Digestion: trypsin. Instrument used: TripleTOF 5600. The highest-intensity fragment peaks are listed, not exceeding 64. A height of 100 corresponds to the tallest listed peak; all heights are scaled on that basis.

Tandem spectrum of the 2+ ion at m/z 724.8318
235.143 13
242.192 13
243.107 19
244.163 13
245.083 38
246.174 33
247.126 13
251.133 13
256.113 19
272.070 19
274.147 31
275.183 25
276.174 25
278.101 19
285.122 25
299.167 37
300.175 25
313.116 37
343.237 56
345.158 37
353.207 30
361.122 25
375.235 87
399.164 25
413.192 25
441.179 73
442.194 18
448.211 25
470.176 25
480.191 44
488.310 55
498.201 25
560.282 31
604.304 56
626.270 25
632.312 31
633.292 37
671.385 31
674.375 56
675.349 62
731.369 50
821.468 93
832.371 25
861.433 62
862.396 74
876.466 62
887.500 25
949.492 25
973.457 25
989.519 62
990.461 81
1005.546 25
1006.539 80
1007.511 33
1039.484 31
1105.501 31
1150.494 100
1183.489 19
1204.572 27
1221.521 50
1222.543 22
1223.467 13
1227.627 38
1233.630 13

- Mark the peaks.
  - b3, 299.167
- internal LAC[Carbamidomethyl], 345.158
- y5, 604.304
- y6, 675.349
- y7, 861.433
- y8-NH3, 973.457
- y8, 990.461
- y9, 1150.494
- y10, 1221.521

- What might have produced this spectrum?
  1. NLAC[Carbamidomethyl]EWASDNIR (very high)

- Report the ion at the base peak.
  m/z 1150.494 corresponds to y9, i.e. the last 9 residues (CEWASDNIR), charge 1+.

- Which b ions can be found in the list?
  b3.